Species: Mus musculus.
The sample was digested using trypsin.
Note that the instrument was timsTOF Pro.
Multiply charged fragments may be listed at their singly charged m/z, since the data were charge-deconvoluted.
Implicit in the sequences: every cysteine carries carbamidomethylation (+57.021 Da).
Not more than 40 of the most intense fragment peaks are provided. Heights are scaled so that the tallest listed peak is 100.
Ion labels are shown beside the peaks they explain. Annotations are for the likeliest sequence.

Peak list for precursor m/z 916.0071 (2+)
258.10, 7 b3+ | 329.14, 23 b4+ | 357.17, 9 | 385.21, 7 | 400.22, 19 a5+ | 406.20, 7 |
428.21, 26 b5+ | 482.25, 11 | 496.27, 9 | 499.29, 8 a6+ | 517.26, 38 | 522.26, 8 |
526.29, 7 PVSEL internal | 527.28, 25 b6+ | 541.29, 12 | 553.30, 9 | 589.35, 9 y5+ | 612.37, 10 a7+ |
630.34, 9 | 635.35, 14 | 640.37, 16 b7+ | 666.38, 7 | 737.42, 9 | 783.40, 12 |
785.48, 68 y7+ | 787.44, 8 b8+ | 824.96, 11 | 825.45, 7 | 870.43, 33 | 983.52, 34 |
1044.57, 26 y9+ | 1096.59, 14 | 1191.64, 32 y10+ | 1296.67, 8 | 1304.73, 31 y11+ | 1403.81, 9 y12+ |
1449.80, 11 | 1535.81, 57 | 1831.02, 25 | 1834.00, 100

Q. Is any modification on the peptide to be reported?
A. No modifications to list.

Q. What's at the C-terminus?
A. The residue is lysine (K).

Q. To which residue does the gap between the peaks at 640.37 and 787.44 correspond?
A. Peak-to-peak difference 147.07; matches phenylalanine (F), residue mass 147.07.

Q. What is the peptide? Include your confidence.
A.
- AGEAVVLFQMPVSELLK, 99%

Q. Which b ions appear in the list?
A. b3, b4, b5, b6, b7 and b8.

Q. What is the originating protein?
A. Beta-mannosidase (Manba, Q8K2I4), residues 743 to 759.

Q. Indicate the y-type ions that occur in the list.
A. y5, y7, y9, y10, y11 and y12.

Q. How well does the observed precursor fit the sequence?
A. Calculated m/z: 916.0053; error: +1.9 ppm.